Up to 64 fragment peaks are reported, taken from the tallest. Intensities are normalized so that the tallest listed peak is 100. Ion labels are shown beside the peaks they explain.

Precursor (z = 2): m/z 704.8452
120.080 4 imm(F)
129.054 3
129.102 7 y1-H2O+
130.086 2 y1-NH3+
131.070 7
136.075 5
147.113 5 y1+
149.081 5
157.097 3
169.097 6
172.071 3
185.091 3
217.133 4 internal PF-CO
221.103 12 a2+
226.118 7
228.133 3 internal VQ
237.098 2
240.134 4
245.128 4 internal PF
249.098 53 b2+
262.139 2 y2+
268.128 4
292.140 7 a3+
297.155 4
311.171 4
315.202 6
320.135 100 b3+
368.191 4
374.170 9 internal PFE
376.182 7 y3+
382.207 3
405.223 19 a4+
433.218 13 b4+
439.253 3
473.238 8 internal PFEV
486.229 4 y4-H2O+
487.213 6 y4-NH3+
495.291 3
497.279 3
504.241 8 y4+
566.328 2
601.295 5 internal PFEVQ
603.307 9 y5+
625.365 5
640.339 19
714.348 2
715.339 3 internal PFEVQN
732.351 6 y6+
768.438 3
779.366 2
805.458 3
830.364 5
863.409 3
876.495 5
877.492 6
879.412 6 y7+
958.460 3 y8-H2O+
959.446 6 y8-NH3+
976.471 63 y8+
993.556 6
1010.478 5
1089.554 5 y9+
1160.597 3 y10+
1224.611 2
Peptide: (pyro)-QHALPFEVQNDK (confidence 0.99)
Elemental formula: C63H93N17O20 | Calculated monoisotopic mass: 1407.6783 Da | Precursor mass error: -1.7 ppm | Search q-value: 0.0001 | Measured neutral mass: 1407.676 Da | Order not fixed by the main ion series: Q1-H2
Probable second peptide in the scan: APAIAAAPAAAVAAPQAAPAAAPAK [z=3] - b2+ 169.097, b3+ 240.134, y3+ 315.202, b6+ 495.291, b7+ 566.328, y7+ 625.365, b10+ 805.458, b11+ 876.495

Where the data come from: Source organism: Marchantia polymorpha. Digest: trypsin. These are HCD spectra acquired on Orbitrap Exploris 480.